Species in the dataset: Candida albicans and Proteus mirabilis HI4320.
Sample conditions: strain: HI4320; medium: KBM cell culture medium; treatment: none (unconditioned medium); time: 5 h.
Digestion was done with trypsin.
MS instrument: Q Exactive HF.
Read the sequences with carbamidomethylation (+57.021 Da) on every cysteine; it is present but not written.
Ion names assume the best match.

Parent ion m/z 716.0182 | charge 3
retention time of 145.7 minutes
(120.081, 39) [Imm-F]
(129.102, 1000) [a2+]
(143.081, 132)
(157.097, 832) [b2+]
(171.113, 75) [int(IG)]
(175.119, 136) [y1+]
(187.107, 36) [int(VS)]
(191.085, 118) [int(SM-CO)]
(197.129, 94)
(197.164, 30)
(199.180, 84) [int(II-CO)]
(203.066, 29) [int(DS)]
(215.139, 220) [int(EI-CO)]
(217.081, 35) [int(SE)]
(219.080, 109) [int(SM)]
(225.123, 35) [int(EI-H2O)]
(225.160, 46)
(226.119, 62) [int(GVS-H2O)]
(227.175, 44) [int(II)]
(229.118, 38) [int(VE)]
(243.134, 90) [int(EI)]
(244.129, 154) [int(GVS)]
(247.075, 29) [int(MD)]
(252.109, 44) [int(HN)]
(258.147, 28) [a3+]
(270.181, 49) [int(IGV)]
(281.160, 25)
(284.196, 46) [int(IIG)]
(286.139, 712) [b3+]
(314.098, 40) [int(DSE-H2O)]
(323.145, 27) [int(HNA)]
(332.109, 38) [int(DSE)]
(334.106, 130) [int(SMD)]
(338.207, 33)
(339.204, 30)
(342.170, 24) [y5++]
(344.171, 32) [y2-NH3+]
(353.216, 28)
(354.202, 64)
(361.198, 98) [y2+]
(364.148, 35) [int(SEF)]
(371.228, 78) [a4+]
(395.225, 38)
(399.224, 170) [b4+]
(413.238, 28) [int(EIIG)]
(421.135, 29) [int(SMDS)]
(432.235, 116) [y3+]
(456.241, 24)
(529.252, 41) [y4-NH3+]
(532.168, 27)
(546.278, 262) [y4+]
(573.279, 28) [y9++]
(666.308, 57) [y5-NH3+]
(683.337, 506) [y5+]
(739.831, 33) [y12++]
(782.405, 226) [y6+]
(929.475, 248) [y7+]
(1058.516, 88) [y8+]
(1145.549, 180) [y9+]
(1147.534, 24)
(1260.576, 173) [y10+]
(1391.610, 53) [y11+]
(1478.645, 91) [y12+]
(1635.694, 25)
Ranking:
#1 GVEIIGVSMDSEFVHNAWR | 99%
Mods: none
Elemental formula: C95H144N26O29S
Monoisotopic mass: 2145.0313 Da
Matched intensity: 92%
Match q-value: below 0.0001
Organism: Proteus mirabilis
Precursor neutral mass: 2145.033 Da